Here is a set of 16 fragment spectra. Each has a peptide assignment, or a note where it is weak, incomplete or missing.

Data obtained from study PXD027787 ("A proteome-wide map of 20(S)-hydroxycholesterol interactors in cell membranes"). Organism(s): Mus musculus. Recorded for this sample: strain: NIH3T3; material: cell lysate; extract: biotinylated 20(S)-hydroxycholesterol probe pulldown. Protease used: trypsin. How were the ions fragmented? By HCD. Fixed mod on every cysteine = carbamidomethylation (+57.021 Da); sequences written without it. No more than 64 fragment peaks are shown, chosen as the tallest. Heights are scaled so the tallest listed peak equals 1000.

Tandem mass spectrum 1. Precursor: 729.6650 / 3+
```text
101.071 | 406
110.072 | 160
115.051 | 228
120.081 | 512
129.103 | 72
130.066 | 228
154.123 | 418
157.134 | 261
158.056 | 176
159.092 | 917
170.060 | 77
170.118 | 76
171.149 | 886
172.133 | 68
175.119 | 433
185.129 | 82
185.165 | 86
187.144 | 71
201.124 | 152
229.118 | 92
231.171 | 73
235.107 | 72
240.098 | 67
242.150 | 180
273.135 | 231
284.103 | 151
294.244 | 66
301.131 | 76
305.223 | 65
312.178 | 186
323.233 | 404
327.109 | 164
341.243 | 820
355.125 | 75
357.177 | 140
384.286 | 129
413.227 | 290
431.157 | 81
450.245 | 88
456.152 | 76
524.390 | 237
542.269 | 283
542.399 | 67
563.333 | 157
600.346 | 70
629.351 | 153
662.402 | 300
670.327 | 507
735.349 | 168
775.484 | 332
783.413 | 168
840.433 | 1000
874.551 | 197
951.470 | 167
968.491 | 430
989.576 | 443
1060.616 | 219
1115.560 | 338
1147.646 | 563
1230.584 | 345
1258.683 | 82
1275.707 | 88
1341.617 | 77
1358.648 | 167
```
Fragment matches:
175.119  y1
312.178  y2
413.227  y3
542.269  y4
670.327  y5
783.413  y6
840.433  y7
968.491  y8
1115.560  y9
1230.584  y10
1358.648  y11
158.056  b1
951.470  y8-NH3
1341.617  y11-NH3
735.349  y12-NH3(2+)
327.109  b2-NH3
456.152  b3-NH3
201.124  int DL-CO
229.118  int DL
242.150  int LQ
357.177  int DLQ
431.157  int WED
101.071  Q immonium
110.072  H immonium
120.081  F immonium
159.092  W immonium
Assignment: (+43.01)-NWEDLQQDFQGIQETHR
Estimated probability: 55%
Lower-ranked matches: something else 45%

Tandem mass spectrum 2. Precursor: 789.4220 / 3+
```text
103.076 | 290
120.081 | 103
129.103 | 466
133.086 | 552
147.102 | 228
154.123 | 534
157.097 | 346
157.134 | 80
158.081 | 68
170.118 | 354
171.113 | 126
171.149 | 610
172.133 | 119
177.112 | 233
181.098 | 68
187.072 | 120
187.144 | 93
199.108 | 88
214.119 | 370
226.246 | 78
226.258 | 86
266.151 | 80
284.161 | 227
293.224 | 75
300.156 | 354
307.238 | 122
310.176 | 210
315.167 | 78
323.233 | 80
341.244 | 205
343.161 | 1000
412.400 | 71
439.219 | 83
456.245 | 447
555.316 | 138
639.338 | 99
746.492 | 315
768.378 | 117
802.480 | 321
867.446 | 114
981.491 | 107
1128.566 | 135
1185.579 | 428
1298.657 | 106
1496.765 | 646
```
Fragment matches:
310.176  y2
439.219  y3
639.338  y5
768.378  y6
867.446  y7
981.491  y8
1128.566  y9
1185.579  y10
1298.657  y11
1496.765  y13
157.097  b1
214.119  b2
343.161  b3
456.245  b4
555.316  b5
129.103  a1
315.167  a3
171.113  int IG
181.098  int PT-H2O
187.072  int GE
199.108  int PT
300.156  int GEI
120.081  F immonium
Assignment: (+43.01)-LGEIVTTIPTIGFNVETVEYK
Estimated probability: 90%
Formula: C108H172N24O35; Calculated monoisotopic mass: 2365.2417 Da

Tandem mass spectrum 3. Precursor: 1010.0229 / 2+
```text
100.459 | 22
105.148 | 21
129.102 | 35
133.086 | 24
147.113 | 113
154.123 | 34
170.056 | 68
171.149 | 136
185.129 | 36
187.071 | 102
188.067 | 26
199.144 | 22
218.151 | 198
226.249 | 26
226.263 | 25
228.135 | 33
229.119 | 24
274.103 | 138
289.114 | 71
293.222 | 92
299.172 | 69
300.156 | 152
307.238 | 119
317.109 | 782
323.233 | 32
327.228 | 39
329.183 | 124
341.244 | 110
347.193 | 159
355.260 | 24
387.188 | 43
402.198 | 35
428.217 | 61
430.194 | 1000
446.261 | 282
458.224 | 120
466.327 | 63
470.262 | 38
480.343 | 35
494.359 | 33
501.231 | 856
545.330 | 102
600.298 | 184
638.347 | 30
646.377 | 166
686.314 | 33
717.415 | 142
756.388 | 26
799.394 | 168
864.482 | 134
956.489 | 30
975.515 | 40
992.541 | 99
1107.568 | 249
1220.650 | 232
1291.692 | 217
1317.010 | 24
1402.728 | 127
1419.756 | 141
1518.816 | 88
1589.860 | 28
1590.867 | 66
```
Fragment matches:
147.113  y1
218.151  y2
347.193  y3
446.261  y4
545.330  y5
646.377  y6
717.415  y7
864.482  y8
992.541  y9
1107.568  y10
1220.650  y11
1291.692  y12
1419.756  y13
1518.816  y14
1589.860  y15
188.067  b2
317.109  b3
430.194  b4
501.231  b5
600.298  b6
799.394  b8
129.102  y1-H2O
329.183  y3-H2O
975.515  y9-NH3
1402.728  y13-NH3
170.056  b2-H2O
289.114  a3
402.198  a4
171.149  int VV-CO
185.129  int LA
187.071  int GE
199.144  int VV
228.135  int VQ
229.119  int LD
299.172  int AVQ
300.156  int GEL
428.217  int QALD
Assignment: (+43.01)-SGELAVQALDQFATVVEAK
Estimated probability: 90%
Formula: C88H143N23O31; Calculated monoisotopic mass: 2018.0320 Da; From protein: Very long-chain specific acyl-CoA dehydrogenase, mitochondrial (Acadvl, P50544)

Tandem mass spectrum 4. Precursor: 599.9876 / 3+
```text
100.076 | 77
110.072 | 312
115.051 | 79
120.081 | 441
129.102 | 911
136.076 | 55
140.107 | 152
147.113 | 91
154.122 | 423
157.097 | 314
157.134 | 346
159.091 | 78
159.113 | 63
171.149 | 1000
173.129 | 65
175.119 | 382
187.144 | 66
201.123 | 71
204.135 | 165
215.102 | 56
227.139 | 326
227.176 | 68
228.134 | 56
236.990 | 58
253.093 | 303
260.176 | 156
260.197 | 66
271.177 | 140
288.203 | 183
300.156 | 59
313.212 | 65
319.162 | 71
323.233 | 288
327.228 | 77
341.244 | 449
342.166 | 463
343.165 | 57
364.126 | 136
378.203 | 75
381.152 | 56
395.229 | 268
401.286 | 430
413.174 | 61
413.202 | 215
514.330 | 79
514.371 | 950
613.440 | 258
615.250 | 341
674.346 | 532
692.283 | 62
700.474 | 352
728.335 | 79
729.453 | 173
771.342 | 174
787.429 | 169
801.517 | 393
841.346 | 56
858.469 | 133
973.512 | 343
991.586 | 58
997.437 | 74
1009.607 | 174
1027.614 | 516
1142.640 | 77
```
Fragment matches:
175.119  y1
288.203  y2
401.286  y3
514.371  y4
613.440  y5
700.474  y6
801.517  y7
1027.614  y9
1142.640  y10
157.097  b1
771.342  b6
997.437  b8
271.177  y2-NH3
1009.607  y9-H2O
129.102  a1
227.176  int LI
253.093  int HD
381.152  int QHD
110.072  H immonium
120.081  F immonium
Assignment: (+43.01)-LSFQHDPETSVLILR
Estimated probability: 85%
Lower-ranked matches: something else 15%
Formula: C80H128N22O25; Calculated monoisotopic mass: 1796.9421 Da; From protein: Neutral alpha-glucosidase AB (Ganab, Q8BHN3)

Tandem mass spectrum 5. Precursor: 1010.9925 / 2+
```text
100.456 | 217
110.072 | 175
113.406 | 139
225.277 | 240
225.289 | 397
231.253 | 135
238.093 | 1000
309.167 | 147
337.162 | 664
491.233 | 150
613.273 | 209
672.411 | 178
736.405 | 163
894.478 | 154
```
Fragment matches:
736.405  y6
894.478  y8
238.093  b2
337.162  b3
613.273  b5
672.411  y6-CH4SO
309.167  a3
491.233  int PM(+15.99)FV
110.072  H immonium
Assignment: (+43.01)-GHVFEESQVAGTPM(+15.99)FVVK
Estimated probability: 40%
Lower-ranked matches: something else 60%

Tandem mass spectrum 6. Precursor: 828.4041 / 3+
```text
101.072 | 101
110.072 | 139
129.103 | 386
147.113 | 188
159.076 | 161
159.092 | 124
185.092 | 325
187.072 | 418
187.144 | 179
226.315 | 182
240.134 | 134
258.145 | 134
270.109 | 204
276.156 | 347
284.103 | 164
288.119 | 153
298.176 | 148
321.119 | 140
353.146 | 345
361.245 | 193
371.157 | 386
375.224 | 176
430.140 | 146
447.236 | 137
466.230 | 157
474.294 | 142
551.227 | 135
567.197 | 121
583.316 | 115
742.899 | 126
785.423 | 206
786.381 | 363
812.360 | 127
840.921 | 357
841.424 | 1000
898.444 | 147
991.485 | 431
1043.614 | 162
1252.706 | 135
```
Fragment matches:
147.113  y1
276.156  y2
375.224  y3
474.294  y4
1043.614  y10
840.921  y16(2+)
898.444  y17(2+)
991.485  y18(2+)
187.072  b2
288.119  b3
129.103  y1-H2O
258.145  y2-H2O
270.109  b3-H2O
371.157  b4-H2O
159.076  a2
430.140  int N(+0.98)PGC
567.197  int PGCDH
101.072  Q immonium
110.072  H immonium
159.092  W immonium
Assignment: GETTLWN(+0.98)PGCDHAGIATQVVVEK
Estimated probability: 85%
Lower-ranked matches: something else 15%
Formula: C107H167N29O37S; Calculated monoisotopic mass: 2482.1798 Da; From protein: Valine--tRNA ligase (Vars1, Q9Z1Q9)

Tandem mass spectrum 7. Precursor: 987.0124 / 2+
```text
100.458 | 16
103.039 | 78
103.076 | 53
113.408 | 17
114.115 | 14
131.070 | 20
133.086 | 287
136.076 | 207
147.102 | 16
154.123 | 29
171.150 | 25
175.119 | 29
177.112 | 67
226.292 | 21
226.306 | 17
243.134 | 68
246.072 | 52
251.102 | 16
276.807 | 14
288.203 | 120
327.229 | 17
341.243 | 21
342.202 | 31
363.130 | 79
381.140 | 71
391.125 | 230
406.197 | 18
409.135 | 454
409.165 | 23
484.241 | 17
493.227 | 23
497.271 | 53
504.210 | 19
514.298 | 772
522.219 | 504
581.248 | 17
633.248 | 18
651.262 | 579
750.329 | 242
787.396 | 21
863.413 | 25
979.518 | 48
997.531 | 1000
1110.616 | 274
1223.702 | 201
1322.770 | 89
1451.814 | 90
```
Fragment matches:
175.119  y1
288.203  y2
514.298  y4
787.396  y7
997.531  y9
1110.616  y10
1223.702  y11
1322.770  y12
1451.814  y13
246.072  b2
409.135  b3
522.219  b4
651.262  b5
750.329  b6
863.413  b7
497.271  y4-NH3
979.518  y9-H2O
391.125  b3-H2O
504.210  b4-H2O
633.248  b5-H2O
381.140  a3
243.134  int IE
251.102  int SY
342.202  int IEV
406.197  int YIE
484.241  int PLGTD
493.227  int SYIE
136.076  Y immonium
Assignment: (+43.01)-DSYIEVLLPLGTDPELR
Estimated probability: 90%
Formula: C88H141N21O30; Calculated monoisotopic mass: 1972.0153 Da

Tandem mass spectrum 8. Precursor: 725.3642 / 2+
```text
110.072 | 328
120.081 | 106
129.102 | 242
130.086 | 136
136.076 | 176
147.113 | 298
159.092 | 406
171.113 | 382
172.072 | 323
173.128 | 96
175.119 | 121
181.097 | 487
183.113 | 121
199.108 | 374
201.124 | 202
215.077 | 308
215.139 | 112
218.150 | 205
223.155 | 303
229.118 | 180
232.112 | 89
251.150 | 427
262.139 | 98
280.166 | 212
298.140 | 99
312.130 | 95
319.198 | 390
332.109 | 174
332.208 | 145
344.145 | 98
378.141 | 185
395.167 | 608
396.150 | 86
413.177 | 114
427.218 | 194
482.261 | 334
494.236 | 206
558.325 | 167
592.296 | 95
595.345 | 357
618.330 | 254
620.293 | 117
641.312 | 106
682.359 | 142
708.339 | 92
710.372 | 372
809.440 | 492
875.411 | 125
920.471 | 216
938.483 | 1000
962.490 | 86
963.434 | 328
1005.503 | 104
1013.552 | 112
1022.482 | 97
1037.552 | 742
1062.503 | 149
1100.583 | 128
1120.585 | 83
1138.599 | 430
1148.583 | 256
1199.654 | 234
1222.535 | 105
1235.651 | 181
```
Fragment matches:
147.113  y1
218.150  y2
319.198  y3
482.261  y4
595.345  y5
710.372  y6
809.440  y7
938.483  y8
1037.552  y9
1138.599  y10
1235.651  y11
618.330  y11(2+)
215.077  b2
312.130  b3
413.177  b4
129.102  y1-H2O
130.086  y1-NH3
201.124  y2-NH3
920.471  y8-H2O
1120.585  y10-H2O
395.167  b4-H2O
396.150  b4-NH3
494.236  b5-H2O
171.113  int PT-CO
181.097  int PT-H2O
199.108  int PT
229.118  int VE
344.145  int EVD
427.218  int PTVE
641.312  int PTVEVD
136.076  Y immonium
Assignment: (+43.01)-GNPTVEVDLYTAK
Estimated probability: 90%
Formula: C63H100N16O23; Calculated monoisotopic mass: 1448.7147 Da

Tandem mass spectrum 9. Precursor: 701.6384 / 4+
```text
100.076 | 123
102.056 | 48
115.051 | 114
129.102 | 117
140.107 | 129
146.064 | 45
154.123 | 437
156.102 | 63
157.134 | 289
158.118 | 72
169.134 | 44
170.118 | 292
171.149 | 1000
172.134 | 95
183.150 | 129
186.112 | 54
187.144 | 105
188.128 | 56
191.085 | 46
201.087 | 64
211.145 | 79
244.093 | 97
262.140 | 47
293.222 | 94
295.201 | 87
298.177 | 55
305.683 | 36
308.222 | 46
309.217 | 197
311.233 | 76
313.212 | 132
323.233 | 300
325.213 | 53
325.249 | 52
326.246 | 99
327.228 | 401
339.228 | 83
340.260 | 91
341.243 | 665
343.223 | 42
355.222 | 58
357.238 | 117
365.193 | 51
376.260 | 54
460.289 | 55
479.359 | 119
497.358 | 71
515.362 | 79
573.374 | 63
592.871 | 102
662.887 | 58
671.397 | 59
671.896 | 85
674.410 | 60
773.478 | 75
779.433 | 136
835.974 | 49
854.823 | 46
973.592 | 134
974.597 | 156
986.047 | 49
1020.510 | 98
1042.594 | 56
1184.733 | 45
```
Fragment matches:
460.289  y4
573.374  y5
671.397  y11(2+)
779.433  y13(2+)
835.974  y14(2+)
115.051  b1
244.093  b2
1020.510  b9
129.102  y1-H2O
662.887  y11-NH3(2+)
102.056  E immonium
671.896  y11(2+)+i
Assignment: (+43.01)-AEIINHLADLLTDQREEILLANKK
Estimated probability: 25%
Lower-ranked matches: something else 75%

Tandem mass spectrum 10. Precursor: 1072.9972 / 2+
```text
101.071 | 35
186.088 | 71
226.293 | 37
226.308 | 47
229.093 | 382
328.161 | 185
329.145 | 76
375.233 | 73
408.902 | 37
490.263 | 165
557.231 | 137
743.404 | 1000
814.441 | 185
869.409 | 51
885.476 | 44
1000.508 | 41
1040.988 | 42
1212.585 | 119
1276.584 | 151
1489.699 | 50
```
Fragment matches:
375.233  y3
490.263  y4
743.404  y7
814.441  y8
885.476  y9
1000.508  y10
1276.584  y12
1489.699  y14
229.093  b2
328.161  b3
557.231  b6
869.409  b9
1212.585  y12-CH4SO
329.145  int DVN
101.071  Q immonium
Assignment: (+43.01)-GQVGGDVNVEM(+15.99)DAAPGVDLSR
Estimated probability: 85%
Lower-ranked matches: something else 15%
Formula: C86H141N27O35S; Calculated monoisotopic mass: 2143.9804 Da

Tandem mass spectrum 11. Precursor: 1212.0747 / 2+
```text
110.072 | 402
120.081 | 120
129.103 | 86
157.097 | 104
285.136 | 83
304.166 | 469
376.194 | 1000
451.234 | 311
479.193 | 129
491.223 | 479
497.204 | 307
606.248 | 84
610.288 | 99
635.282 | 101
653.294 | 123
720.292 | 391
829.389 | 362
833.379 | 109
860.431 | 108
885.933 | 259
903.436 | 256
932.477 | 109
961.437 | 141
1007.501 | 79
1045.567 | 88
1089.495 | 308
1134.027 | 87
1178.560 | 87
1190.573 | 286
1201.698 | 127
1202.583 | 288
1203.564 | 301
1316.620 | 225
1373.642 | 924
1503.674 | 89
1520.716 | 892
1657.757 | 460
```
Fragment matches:
376.194  y4
491.223  y5
606.248  y6
720.292  y7
833.379  y8
961.437  y9
1089.495  y10
1202.583  y11
1316.620  y12
1373.642  y13
1520.716  y14
1657.757  y15
829.389  y15(2+)
885.933  y16(2+)
1134.027  y20(2+)
157.097  b1
304.166  b2
451.234  b3
653.294  b5
903.436  b7
1503.674  y14-NH3
635.282  b5-H2O
129.103  a1
1203.564  precursor-NH3(2+)
285.136  int HF
497.204  int FFSD
110.072  H immonium
120.081  F immonium
Assignment: (+43.01)-IFFSDIHFGNIQQINDDGSGR
Estimated probability: 90%
Formula: C106H155N31O35; Calculated monoisotopic mass: 2422.1302 Da; From protein: Prolow-density lipoprotein receptor-related protein 1 (Lrp1, Q91ZX7)

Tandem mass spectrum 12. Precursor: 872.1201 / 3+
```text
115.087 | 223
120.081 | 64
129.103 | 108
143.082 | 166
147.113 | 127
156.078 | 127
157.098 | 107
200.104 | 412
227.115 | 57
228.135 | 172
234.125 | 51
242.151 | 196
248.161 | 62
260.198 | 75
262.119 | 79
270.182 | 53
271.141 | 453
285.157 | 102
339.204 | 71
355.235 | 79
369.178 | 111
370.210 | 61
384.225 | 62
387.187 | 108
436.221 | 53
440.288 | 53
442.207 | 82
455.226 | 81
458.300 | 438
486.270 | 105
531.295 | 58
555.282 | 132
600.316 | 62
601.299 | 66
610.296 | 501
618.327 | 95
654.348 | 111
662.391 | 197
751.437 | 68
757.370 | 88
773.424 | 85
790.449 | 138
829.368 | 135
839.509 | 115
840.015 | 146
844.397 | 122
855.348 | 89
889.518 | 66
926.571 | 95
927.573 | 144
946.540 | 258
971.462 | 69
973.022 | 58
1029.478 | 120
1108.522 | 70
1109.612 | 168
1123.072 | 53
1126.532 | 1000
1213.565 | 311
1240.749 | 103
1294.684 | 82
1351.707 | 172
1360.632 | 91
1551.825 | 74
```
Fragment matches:
147.113  y1
260.198  y2
458.300  y4
662.391  y6
790.449  y7
889.518  y8
946.540  y9
1109.612  y10
1294.684  y12
1351.707  y13
1551.825  y15
973.022  y18(2+)
1123.072  y21(2+)
143.082  b1
200.104  b2
271.141  b3
370.210  b4
129.103  y1-H2O
440.288  y4-H2O
773.424  y7-NH3
115.087  a1
228.135  int GAV
285.157  int AVN
120.081  F immonium
Assignment: (+43.01)-VGAVNADKHQSLGGQYGVQGFPTIK
Estimated probability: 85%
Lower-ranked matches: something else 15%
Formula: C115H180N34O36; Calculated monoisotopic mass: 2613.3299 Da; From protein: Protein disulfide-isomerase A6 (Pdia6, Q922R8)

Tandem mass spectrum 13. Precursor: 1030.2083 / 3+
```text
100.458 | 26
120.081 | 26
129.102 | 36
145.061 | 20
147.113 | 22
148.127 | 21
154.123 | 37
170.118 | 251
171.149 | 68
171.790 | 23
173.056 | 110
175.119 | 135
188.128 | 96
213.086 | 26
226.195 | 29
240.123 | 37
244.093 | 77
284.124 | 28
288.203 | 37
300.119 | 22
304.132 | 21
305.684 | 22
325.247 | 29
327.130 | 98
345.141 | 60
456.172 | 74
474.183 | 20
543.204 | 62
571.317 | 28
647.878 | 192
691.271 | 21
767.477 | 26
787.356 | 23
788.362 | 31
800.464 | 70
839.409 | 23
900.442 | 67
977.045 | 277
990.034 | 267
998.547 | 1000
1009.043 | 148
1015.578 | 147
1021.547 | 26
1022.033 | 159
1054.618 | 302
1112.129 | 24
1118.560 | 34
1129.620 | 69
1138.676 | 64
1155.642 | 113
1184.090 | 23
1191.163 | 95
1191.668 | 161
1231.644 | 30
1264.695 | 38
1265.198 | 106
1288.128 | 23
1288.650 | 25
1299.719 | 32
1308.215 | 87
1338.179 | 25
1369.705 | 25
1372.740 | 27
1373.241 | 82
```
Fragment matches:
175.119  y1
288.203  y2
571.317  y5
800.464  y7
1054.618  y19(2+)
1112.129  y20(2+)
1155.642  y21(2+)
1191.163  y22(2+)
1264.695  y23(2+)
1308.215  y24(2+)
1372.740  y25(2+)
173.056  b1
244.093  b2
345.141  b3
474.183  b4
327.130  b3-H2O
456.172  b4-H2O
543.204  b5-H2O
145.061  a1
284.124  int GPE
300.119  int SDP
120.081  F immonium
1191.668  y22(2+)+i
1265.198  y23(2+)+i
1373.241  y25(2+)+i
Assignment: (+43.01)-EATESFASDPILYRPVAVALDTKGPEIR
Estimated probability: 40%
Lower-ranked matches: something else 60%

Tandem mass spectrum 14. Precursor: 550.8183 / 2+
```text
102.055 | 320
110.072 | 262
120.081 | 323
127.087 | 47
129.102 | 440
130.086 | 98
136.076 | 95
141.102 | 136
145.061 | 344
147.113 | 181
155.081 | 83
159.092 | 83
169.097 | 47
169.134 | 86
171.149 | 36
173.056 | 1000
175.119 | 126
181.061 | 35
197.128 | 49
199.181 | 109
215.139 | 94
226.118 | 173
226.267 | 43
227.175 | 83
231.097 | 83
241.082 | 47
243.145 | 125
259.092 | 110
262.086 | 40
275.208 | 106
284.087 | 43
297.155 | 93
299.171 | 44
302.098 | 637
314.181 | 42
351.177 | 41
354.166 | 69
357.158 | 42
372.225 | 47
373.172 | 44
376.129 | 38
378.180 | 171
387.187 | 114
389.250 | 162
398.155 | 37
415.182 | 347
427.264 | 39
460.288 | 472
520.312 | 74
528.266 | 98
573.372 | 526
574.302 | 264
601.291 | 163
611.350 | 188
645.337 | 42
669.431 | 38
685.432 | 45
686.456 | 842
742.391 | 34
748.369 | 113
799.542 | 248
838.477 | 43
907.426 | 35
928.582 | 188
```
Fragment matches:
147.113  y1
275.208  y2
389.250  y3
460.288  y4
573.372  y5
686.456  y6
799.542  y7
928.582  y8
173.056  b1
302.098  b2
415.182  b3
528.266  b4
129.102  y1-H2O
130.086  y1-NH3
372.225  y3-NH3
669.431  y6-NH3
284.087  b2-H2O
145.061  a1
387.187  a3
199.181  int IL-CO
227.175  int IL
243.145  int NK
299.171  int LAN
314.181  int ANK
427.264  int LANK
102.055  E immonium
Assignment: (+43.01)-EEILLANKK
Estimated probability: 90%
Formula: C48H85N13O16; Calculated monoisotopic mass: 1099.6237 Da; From protein: Delta-1-pyrroline-5-carboxylate synthase (Aldh18a1, Q9Z110)

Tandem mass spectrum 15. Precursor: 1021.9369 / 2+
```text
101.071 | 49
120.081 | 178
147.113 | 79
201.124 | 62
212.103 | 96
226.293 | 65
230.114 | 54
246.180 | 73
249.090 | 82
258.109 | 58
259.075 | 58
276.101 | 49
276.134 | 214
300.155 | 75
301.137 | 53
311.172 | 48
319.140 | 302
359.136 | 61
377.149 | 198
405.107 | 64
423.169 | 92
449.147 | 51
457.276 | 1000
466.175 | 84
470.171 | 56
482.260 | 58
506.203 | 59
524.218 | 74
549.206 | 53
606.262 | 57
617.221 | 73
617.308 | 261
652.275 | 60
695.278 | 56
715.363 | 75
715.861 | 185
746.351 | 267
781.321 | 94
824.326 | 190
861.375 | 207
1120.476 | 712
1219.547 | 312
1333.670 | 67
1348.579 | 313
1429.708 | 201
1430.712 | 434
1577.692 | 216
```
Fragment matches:
147.113  y1
246.180  y2
457.276  y4
617.308  y5
746.351  y6
861.375  y7
1120.476  y9
1219.547  y10
1348.579  y11
1577.692  y13
319.140  b2
466.175  b3
695.278  b5
824.326  b6
449.147  b3-NH3
549.206  b4-H2O
212.103  int PN
230.114  int TQ
249.090  int M(+15.99)T
258.109  int QE
276.101  int QM(+15.99)
311.172  int PNV
359.136  int QM(+15.99)T-H2O
377.149  int QM(+15.99)T
405.107  int CDE
101.071  Q immonium
120.081  F immonium
Assignment: (+43.01)-FQM(+15.99)TQEVVCDECPNVK
Estimated probability: 80%
Lower-ranked matches: something else 20%

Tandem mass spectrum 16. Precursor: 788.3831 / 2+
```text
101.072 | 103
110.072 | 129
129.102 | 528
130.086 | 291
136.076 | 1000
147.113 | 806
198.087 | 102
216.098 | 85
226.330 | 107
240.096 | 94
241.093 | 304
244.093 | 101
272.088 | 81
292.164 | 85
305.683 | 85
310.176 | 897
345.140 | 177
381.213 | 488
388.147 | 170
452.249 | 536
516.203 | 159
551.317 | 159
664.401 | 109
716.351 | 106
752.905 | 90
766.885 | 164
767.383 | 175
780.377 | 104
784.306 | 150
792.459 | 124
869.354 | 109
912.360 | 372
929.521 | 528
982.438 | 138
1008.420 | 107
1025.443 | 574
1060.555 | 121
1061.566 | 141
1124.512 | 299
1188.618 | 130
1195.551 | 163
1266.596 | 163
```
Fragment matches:
147.113  y1
310.176  y2
381.213  y3
452.249  y4
551.317  y5
664.401  y6
792.459  y7
929.521  y8
1060.555  y9
1188.618  y10
716.351  y12(2+)
388.147  b3
516.203  b4
784.306  b6
912.360  b7
1025.443  b8
1124.512  b9
1195.551  b10
1266.596  b11
129.102  y1-H2O
130.086  y1-NH3
292.164  y2-H2O
241.093  b2-H2O
1008.420  b8-NH3
216.098  int NE-CO
244.093  int NE
101.072  Q immonium
110.072  H immonium
136.076  Y immonium
1061.566  y9+i
Assignment: (+43.01)-TNEQMHQLVAAYK
Estimated probability: 90%
Formula: C67H106N20O22S; Calculated monoisotopic mass: 1574.7511 Da